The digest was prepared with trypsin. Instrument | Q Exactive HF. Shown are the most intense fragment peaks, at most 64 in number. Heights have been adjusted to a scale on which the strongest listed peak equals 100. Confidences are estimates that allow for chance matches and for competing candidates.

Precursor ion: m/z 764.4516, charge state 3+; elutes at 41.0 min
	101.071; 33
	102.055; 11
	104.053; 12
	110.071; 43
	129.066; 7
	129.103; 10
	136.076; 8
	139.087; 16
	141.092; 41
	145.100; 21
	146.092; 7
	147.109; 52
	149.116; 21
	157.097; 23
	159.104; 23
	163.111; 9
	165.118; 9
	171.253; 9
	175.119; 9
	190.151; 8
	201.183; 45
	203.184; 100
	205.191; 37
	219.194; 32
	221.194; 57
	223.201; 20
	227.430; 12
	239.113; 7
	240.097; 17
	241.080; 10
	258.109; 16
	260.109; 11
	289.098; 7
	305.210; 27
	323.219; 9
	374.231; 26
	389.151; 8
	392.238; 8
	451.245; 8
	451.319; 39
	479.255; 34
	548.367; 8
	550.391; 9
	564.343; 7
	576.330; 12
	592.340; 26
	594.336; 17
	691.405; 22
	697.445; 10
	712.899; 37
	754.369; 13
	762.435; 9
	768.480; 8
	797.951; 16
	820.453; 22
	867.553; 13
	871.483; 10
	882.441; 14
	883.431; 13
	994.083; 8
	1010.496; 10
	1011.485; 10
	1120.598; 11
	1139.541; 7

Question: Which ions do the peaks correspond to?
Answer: 102.055 is imm(E) | 305.210 is cleaved tag | 451.319 is y1 | 479.255 is b1 | 550.391 is y2 | 564.343 is a2 | 592.340 is b2 | 691.405 is b3 | 697.445 is y3 | 712.899 is b7^2 | 762.435 is b8^2 | 768.480 is y4 | 797.951 is b9^2 | 820.453 is b4 | 867.553 is y5 | 871.483 is b10^2

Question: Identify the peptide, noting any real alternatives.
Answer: (+304.21)-C(+71.04)LVEK(+304.21)GDVAFVK(+304.21)
P(correct): 0.90